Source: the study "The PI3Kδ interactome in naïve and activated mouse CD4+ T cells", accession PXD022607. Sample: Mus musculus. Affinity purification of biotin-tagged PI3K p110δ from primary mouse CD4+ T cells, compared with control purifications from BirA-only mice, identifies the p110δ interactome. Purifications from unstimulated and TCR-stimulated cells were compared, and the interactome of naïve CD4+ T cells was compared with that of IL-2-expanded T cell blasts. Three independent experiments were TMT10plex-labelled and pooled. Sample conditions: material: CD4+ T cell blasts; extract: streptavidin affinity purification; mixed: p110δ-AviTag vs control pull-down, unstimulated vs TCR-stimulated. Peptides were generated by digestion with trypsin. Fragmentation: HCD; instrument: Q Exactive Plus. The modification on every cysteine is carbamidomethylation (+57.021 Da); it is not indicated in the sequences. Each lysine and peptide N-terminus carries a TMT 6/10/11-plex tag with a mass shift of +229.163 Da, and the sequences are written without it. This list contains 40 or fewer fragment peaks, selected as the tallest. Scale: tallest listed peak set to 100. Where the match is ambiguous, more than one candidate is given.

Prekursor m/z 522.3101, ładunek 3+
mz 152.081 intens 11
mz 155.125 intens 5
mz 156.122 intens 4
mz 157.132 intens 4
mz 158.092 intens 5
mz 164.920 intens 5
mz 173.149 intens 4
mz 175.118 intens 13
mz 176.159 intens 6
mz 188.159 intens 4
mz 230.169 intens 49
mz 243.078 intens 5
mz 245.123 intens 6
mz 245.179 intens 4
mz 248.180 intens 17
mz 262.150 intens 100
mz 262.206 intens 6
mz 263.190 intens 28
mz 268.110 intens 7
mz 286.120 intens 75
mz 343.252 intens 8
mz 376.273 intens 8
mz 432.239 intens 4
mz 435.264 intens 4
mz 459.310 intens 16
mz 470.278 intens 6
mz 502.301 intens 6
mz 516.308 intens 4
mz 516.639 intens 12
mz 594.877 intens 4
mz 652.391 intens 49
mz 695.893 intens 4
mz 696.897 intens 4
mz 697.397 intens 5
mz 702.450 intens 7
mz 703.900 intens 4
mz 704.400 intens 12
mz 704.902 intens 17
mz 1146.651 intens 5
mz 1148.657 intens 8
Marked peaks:
y1 175.118
y2 262.150
y5^2+ 432.239
b2 702.450
b4^2+ 594.877
b5^2+ 652.391
y1-NH3 158.092
y2-NH3 245.123
precursor-H2O^3+ 516.308
precursor-NH3^3+ 516.639
tag ion 230.169
Best match: KDKEDSR, probability 0.98
Mods: only the fixed ones | Molecular formula: C58[13C]12H120N15[15N]3O21 | Precursor mass error: -6.7 ppm | Share of listed intensity explained: 47% | Bond coverage: 4 of 6 | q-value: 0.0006 | Measured neutral mass: 1563.908 Da | Residues whose order the peaks leave open: K1-D2, K3-E4